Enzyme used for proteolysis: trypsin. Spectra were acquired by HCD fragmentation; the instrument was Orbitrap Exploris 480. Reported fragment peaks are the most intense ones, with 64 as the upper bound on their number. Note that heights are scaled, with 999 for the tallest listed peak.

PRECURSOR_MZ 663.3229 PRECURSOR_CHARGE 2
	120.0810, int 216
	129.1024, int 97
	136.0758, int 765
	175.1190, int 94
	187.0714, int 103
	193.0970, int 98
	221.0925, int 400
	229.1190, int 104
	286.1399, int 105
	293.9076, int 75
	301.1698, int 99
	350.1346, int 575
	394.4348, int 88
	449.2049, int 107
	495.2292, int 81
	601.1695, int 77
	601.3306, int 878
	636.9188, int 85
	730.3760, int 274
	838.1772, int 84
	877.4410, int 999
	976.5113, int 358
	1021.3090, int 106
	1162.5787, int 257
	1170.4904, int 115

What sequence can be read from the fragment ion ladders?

The neutral mass is 1324.631 Da for the 2+ precursor at m/z 663.3229.

y series, C-terminal residue first, counted from water plus a proton (19.018):
y1 175.1190: +156.1012 = R
y? 601.3306: +426.2116 = residues left unassigned
y? 730.3760: +129.0454 = E
y? 877.4410: +147.0650 = F
y? 976.5113: +99.0703 = V
y? 1162.5787: +186.0674 = possibly W, or A + D, or E + G (order not shown)
MH+ - last y ion: 163.06 = Y

b fragments, read from the N-terminus, starting with one proton (1.007):
b2 221.0925: +220.0852 = possibly G + Y (order not shown)
b3 350.1346: +129.0421 = E
b4 449.2049: +99.0703 = V

Between the cleavages of b 221.0925 and y 1162.5787, by the precursor mass: 57.03 = G

Reading, N- to C-terminus: YGEVFE<gap 426.2116>R (unresolved stretches are given as masses).

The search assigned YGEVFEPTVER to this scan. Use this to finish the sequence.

426.2116: PTVE, 426.211 by calculation
Calculated mass 1324.630 Da; observed 1324.631 Da.

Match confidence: 99%
Explained peaks: 120.0810 (imm. F) | 136.0758 (imm. Y) | 175.1190 (y1) | 187.0714 (int GE) | 193.0970 (a2) | 221.0925 (b2) | 229.1190 (int EV) | 286.1399 (int GEV) | 301.1698 (y5++) | 350.1346 (b3) | 449.2049 (b4) | 601.3306 (y5) | 730.3760 (y6) | 877.4410 (y7) | 976.5113 (y8) | 1162.5787 (y10)